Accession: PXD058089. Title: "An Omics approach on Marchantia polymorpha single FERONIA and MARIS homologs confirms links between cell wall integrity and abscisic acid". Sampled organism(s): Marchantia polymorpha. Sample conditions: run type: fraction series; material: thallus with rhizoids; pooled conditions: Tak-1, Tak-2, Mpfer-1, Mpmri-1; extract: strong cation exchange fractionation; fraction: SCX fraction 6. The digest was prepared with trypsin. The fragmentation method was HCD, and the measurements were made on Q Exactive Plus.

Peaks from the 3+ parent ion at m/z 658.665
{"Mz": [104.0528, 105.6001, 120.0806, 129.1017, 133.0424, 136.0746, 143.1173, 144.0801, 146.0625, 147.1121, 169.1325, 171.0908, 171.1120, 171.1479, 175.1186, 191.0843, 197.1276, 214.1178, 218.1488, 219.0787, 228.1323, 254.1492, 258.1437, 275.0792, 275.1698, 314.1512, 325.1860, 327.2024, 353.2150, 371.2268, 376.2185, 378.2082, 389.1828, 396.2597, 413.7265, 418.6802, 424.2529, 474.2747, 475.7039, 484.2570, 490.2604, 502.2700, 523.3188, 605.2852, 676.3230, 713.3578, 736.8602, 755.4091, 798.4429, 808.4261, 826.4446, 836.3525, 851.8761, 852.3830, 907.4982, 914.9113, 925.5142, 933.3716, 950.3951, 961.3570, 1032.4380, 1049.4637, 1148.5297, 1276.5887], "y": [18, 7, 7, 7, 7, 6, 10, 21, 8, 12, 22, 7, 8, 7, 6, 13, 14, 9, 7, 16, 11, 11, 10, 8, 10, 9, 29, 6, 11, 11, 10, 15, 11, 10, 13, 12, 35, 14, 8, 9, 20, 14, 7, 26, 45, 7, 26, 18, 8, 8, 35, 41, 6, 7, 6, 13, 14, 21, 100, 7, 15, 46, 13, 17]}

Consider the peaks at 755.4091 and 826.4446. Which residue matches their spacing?
It works out to 71.0355, which fits alanine (A) (residue mass 71.0371).

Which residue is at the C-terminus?
Lysine, symbol K.

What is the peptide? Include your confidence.
MSLGLPVGAVVNC[Carbamidomethyl]ADNTGAK, very strong, 99%

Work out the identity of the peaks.
950.3951: y9; 1049.4637: y10; 676.3230: y7; 836.3525: y8; 826.4446: b9; 424.2529: int. PVGAV; 325.1860: int. PVGA; 736.8602: y15++; 605.2852: y6; 169.1325: int. PV-CO; 933.3716: y9-NH3; 490.2604: y5; 755.4091: b8; 104.0528: M immonium; 1276.5887: y13; 219.0787: b2; 1032.4380: y10-NH3; 502.2700: b5; 925.5142: b10; 197.1276: int. PV; 474.2747: a5; 191.0843: a2; 1148.5297: y11; 147.1121: y1; 418.6802: y8++; 254.1492: int. PVG; 228.1323: int. VGA; 371.2268: int. SLGL; 389.1828: b4; 275.1698: y3; 258.1437: y3-NH3; 143.1173: int. LG-CO; 376.2185: y4; 484.2570: b5-H2O; 314.1512: b3-H2O; 214.1178: int. VN; 171.1120: int. LG; 275.0792: int. NC[Carbamidomethyl]; 475.7039: y9++; 133.0424: C(cam) immonium; 523.3188: int. PVGAVV; 218.1488: y2; 129.1017: y1-H2O; 907.4982: b10-H2O; 327.2024: int. VGAV

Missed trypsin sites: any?
Zero missed sites.

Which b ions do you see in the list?
b2, b4, b5, b8, b9 and b10.

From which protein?
60S ribosomal protein L23 (AXG93_2891s1450, A0A176WLT4), residues 72 to 91 (other genes whose proteins hold it: 3).

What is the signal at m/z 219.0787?
m/z 219.0787 represents b2, namely the first 2 residues (MS), charge 1+.